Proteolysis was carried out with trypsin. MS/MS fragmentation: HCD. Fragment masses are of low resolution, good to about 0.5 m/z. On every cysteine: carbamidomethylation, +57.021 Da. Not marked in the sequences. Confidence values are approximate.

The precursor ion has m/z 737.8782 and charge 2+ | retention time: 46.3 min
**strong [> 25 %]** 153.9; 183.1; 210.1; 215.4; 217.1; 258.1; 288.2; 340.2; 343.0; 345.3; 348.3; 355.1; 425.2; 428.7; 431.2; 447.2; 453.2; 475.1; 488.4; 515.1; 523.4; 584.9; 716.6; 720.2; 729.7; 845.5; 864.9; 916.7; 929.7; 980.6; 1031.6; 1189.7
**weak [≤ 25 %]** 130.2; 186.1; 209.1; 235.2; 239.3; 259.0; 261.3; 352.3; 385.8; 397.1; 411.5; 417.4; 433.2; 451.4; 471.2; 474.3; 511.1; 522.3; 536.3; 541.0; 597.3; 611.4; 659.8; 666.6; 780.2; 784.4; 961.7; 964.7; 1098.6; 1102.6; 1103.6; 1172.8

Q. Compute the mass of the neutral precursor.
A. The m/z less the proton mass (1.00728), all multiplied by 2, is 1473.742 Da.

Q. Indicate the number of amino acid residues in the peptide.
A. 14 residues.

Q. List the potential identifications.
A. LATSADAETIAQQR (99%)

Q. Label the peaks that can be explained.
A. {"y3": 431.2, "y6": 716.6, "y7": 845.5, "y8": 916.7, "y9": 1031.6, "y10": 1102.6, "y11": 1189.7, "y5-H2O": 597.3, "a3": 258.1, "a4": 345.3, "y10 isotope": 1103.6}

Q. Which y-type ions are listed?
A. y3, y6, y7, y8, y9, y10 and y11.